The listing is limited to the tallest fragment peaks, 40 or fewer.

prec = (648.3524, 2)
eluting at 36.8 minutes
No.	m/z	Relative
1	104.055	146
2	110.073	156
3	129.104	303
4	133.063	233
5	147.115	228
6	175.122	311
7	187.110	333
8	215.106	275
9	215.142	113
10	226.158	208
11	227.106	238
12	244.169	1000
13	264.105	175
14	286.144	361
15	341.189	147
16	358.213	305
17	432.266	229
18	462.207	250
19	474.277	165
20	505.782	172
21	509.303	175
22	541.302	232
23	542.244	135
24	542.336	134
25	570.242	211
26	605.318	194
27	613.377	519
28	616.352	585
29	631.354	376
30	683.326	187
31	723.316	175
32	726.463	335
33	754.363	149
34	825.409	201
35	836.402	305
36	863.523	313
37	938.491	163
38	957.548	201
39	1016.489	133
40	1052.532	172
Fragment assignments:
147.115: y1
244.169: y2
358.213: y3
542.336: y5
613.377: y6
726.463: y7
863.523: y8
432.266: y8^2+
505.782: y9^2+
541.302: y10^2+
215.106: b2
286.144: b3
570.242: b5
683.326: b6
754.363: b7
825.409: b8
938.491: b9
1052.532: b10
129.104: y1-H2O
226.158: y2-H2O
341.189: y3-NH3
509.303: y10-CH4SO^2+
187.110: a2
542.244: a5
616.352: precursor-CH4SO^2+
104.055: M immonium
110.073: H immonium
Peptide candidates:
  DVAM(ox)HIAAINPK, probability 99%
Modifications: oxidation on M4 | Share of listed intensity explained: 72% | Bonds covered: 10 of 11

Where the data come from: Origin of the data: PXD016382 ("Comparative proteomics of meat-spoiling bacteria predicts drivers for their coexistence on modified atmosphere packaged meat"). Sample details: material: bacterial cells; medium: meat simulation medium; time: exponential growth phase. Enzymatic digestion was performed using trypsin. Fragmentation was carried out by HCD, with Q Exactive HF-X as the instrument.